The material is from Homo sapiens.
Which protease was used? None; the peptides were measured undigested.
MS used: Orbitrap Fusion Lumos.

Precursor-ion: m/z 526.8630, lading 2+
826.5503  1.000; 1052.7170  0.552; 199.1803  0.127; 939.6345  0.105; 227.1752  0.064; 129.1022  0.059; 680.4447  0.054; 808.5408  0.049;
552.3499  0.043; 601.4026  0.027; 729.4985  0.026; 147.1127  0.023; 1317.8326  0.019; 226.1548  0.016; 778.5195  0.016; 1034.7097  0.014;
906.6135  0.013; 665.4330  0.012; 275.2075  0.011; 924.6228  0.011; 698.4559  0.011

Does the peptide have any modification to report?
No reportable modification.

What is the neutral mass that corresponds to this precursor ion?
Take the m/z, subtract 1.00728, multiply what remains by 2, and you get 1051.711 Da.

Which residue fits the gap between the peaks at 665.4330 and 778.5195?
The gap is 113.0865, which matches leucine or isoleucine (L/I), residue mass 113.0841.

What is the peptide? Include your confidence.
ILPKNVLKK, very high, 99%

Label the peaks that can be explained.
y1-H2O (129.1022); y1 (147.1127); a2 (199.1803); PK internal (226.1548); b2 (227.1752); y2 (275.2075); PKNVL internal (552.3499); y5 (601.4026); b6 (665.4330); PKNVLK internal (680.4447); y6 (729.4985); b7 (778.5195); y7 (826.5503); b8 (906.6135); y8 (939.6345); precursor (1052.7170)

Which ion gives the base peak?
The ion y7 gives the peak at m/z 826.5503; it corresponds to the last 7 residues (PKNVLKK), charge 1+.